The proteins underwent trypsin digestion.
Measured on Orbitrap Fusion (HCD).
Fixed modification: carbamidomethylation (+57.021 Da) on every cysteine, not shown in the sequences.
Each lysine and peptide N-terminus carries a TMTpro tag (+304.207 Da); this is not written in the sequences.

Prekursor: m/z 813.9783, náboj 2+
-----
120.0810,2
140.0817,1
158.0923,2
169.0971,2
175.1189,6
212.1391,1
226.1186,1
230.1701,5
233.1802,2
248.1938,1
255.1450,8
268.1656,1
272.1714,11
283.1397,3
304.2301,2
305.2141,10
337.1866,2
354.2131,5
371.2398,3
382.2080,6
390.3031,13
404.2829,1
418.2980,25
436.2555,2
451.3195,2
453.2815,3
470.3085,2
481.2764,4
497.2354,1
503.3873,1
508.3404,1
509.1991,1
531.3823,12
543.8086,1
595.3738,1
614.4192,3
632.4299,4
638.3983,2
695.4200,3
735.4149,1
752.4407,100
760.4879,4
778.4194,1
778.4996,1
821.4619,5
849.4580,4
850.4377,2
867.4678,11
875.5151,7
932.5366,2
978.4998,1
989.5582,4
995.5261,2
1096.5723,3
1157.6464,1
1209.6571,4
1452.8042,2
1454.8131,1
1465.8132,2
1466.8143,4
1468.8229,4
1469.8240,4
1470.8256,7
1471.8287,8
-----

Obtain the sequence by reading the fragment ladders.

A neutral mass of 1625.942 Da follows from the precursor at m/z 813.9783 with charge 2+.

With water plus a proton (19.018) as the starting point, the y ladder from the C-terminus reads:
y1 175.1189: +156.1011 = R
y2 272.1714: +97.0525 = P
y3 371.2398: +99.0684 = V
y4 470.3085: +99.0687 = V
y6 638.3983: +168.0898 = a gap that could be A + P
y7 695.4200: +57.0217 = G
y8 752.4407: +57.0207 = G
y9 867.4678: +115.0271 = D
y10 995.5261: +128.0583 = Q
y11 1096.5723: +101.0462 = T
y12 1209.6571: +113.0848 = L/I
Remaining mass between the last y ion and MH+: 417.29 = L/I with the terminal +304.21

Take a proton (1.007) as the start and read the b series from the N-terminus:
b1 418.2980: +417.2907 = L/I with the terminal +304.21
b2 531.3823: +113.0843 = L/I
b3 632.4299: +101.0476 = T
b4 760.4879: +128.0580 = Q
b5 875.5151: +115.0272 = D
b6 932.5366: +57.0215 = G
b7 989.5582: +57.0216 = G
b9 1157.6464: +168.0882 = a gap that could be A + P

From these steps alone: LLTQDGG[gap 168.0882]VVPR. Each L may be isoleucine.

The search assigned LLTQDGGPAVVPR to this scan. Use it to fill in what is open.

168.0882 Da is PA, whose residues add up to 168.090.
Calculated mass 1625.943 Da; observed 1625.942 Da.

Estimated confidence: very strong
Peak labels: 752.4407 is y8, 418.2980 is b1, 390.3031 is a1, 531.3823 is b2, 272.1714 is y2, 867.4678 is y9, 305.2141 is intact tag, 255.1450 is y2-17, 875.5151 is b5, 175.1189 is y1, 354.2131 is y3-17, 632.4299 is b3, 989.5582 is b7, 1209.6571 is y12, 849.4580 is y9-18, 760.4879 is b4, 1096.5723 is y11, 371.2398 is y3, 614.4192 is b3-18, 695.4200 is y7, 453.2815 is y4-17, 283.1397 is int GGPA, 638.3983 is y6, 850.4377 is y9-17, 158.0923 is y1-17, 995.5261 is y10, 470.3085 is y4, 932.5366 is b6, 169.0971 is int PA, 268.1656 is int PAV, 978.4998 is y10-17, 503.3873 is a2, 1157.6464 is b9, 226.1186 is int GPA, 735.4149 is y8-17